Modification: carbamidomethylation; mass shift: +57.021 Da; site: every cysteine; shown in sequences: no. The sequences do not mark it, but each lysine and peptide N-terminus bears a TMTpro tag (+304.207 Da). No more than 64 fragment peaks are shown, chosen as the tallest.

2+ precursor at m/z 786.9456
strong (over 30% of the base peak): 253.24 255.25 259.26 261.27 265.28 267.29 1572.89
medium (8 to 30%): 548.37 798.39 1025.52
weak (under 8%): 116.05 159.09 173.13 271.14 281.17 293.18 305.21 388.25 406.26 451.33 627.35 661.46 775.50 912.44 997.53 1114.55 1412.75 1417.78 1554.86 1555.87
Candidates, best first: {"TYGGDNIPK": 0.70}
Measured neutral mass: 1571.877 Da
Assigned peaks:
m/z 1572.89: p
m/z 548.37: y2
m/z 1025.52: b7
m/z 798.39: b5
m/z 912.44: b6
m/z 997.53: a7
m/z 406.26: b1
m/z 661.46: y3
m/z 775.50: y4
m/z 388.25: y4(2+)

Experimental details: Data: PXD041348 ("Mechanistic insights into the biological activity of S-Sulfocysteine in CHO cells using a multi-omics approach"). The sample analysed here came from Cricetulus griseus. Conditions of this sample: run type: fraction series; strain: CHO-K1 GS; material: cells; extract: tryptic peptides, high pH reversed-phase fraction; fraction: fraction 2. Proteins were digested with trypsin. MS used: timsTOF Pro.